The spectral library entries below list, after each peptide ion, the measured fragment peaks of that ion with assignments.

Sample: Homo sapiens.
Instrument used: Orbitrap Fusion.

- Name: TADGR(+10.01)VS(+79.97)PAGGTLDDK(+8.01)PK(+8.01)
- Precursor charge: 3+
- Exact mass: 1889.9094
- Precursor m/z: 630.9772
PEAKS
136.062 100.00
216.088 49.88
145.097 30.20 <a2>
582.778 21.36
152.057 20.08
137.116 19.56 <y1-H2O>
810.935 16.46 <y16-H3PO4^2+>
252.180 13.75 <y2>
173.092 12.46 <b2>
192.077 11.24
679.343 10.88 <b7-H3PO4>
946.524 9.98 <y9>
388.291 7.67 <y3>
129.102 7.29
618.346 7.12 <y5>
591.782 6.83
503.317 5.66 <y4>
492.071 5.62
859.924 5.58 <y16^2+>
507.257 5.42
155.127 5.40 <y1>
684.335 5.08
753.420 4.86 <y15-H3PO4^2+>
802.417 4.73 <y15^2+>
296.117 4.71
234.170 4.69 <y2-H2O>
488.321 4.67
136.074 4.53
1369.693 4.42
489.282 4.30
731.434 4.27 <y6>
1114.612 3.98 <y11>
161.060 3.91
680.336 3.79 <b7-H3PO4 isotope>
846.452 3.74 <y17-H3PO4^2+>
886.423 3.51 <y17-H2O^2+>
847.439 3.40 <b9-H3PO4>
801.919 3.39
889.506 3.34 <y8>
249.099 3.30
312.050 3.07
290.053 3.02
120.081 2.93
767.378 2.84
273.157 2.80
410.223 2.79
388.700 2.75 <b8-H3PO4^2+>
710.460 2.72
412.045 2.68
573.774 2.63
187.144 2.61
928.506 2.58 <y9-H2O>
232.083 2.56
642.956 2.48
961.481 2.42 <b11-H3PO4>
660.977 2.42
221.102 2.38
745.333 2.38
895.446 2.35 <y17^2+>
367.172 2.29 <int(DDK(+8.01))>
137.105 2.26
331.154 2.21
212.148 2.21
622.758 2.16
Conf.: very high